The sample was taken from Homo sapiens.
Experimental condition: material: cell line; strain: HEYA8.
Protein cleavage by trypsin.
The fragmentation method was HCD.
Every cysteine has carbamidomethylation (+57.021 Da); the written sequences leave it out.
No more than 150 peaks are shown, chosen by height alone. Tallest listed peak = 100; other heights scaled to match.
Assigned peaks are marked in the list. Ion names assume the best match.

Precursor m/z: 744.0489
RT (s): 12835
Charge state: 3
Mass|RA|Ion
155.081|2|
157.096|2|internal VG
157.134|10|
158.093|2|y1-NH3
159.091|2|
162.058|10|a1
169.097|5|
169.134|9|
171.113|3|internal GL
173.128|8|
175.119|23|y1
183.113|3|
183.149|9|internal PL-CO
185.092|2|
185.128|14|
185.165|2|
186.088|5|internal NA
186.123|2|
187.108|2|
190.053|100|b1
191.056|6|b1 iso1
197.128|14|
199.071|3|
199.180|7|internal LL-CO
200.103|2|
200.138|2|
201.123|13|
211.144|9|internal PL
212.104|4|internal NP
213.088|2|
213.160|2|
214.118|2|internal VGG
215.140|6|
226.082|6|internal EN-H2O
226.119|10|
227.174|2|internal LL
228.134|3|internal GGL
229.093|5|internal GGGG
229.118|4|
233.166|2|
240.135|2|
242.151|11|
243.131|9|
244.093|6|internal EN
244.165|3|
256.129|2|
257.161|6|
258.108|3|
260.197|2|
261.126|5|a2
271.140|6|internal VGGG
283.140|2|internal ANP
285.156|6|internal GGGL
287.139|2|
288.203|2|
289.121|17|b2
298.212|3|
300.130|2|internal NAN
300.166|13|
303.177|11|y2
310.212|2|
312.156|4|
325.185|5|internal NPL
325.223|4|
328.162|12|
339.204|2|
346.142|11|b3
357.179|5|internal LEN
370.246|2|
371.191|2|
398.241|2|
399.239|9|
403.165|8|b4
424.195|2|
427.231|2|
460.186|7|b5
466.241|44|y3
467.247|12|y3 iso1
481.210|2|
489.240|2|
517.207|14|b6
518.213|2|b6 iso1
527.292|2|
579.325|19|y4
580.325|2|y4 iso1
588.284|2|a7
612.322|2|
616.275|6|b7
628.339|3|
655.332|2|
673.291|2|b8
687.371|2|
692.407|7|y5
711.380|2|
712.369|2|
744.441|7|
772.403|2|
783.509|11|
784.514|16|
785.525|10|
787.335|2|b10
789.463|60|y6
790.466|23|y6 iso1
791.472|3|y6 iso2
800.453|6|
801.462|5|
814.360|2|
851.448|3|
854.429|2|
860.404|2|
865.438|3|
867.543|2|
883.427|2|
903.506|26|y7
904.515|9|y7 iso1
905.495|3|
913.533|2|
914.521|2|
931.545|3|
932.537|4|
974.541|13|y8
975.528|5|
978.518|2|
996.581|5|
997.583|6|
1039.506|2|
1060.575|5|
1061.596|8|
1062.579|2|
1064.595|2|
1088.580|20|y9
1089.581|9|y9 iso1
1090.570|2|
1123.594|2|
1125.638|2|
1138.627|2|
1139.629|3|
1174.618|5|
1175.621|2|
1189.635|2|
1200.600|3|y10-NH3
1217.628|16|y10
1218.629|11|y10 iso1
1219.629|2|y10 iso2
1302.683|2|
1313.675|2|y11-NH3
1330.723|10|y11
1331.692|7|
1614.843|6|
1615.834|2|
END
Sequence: (ac)-M(ox)VGGGGVGGGLLENANPLIYQR
Certainty: 99%
Calculated mass: 2229.1212 Da; Precursor error: +1.6 ppm; Share of listed intensity explained: 60%; From protein: Cytosolic iron-sulfur assembly component 2B (CIAO2B, Q9Y3D0); Protein positions: 1-22; Species: Homo sapiens; Residues whose order the peaks leave open: none